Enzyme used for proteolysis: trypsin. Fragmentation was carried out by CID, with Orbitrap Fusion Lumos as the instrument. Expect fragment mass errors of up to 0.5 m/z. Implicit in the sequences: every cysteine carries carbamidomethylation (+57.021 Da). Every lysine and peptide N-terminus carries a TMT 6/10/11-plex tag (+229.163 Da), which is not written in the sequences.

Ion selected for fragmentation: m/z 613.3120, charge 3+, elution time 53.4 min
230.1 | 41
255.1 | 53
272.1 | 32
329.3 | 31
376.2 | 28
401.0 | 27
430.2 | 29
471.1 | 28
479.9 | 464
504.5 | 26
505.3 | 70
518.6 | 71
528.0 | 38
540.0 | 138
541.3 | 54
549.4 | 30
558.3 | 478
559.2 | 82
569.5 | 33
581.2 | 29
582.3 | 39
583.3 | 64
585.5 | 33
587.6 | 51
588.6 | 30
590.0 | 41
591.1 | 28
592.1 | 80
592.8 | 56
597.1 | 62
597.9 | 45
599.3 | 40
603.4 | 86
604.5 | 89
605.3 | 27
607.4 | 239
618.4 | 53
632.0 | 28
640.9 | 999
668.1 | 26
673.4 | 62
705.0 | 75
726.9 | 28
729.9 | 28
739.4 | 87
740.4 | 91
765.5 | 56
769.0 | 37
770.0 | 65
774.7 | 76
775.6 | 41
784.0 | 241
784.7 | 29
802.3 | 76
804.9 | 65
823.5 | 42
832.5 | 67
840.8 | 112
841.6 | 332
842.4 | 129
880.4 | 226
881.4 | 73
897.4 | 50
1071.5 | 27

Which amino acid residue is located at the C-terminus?
Arginine, written R.

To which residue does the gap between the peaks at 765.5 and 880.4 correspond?
The gap amounts to 114.9; the matching residue is aspartate (D) at residue mass 115.0.

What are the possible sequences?
MGSIFDREDQASPR (very strong)

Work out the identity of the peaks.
{"272.1": "y2", "430.2": "y4", "558.3": "y5", "673.4": "y6", "802.3": "y7", "479.9": "y8++", "739.4": "y13++", "505.3": "b3", "618.4": "b4", "765.5": "b5", "880.4": "b6", "583.3": "b8++", "640.9": "b9++", "705.0": "b10++", "740.4": "b11++", "784.0": "b12++", "832.5": "b13++", "541.3": "y5-NH3", "607.4": "parent-H2O+++", "559.2": "y5 isotope", "881.4": "b6 isotope"}

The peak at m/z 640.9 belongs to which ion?
The peak at m/z 640.9 is b9++: the first 9 residues (MGSIFDRED), charge 2+.

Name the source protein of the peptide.
Smoothelin (SMTN, P53814), residues 718 to 731.

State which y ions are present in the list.
y2, y4, y5, y6, y7, y8 and y13.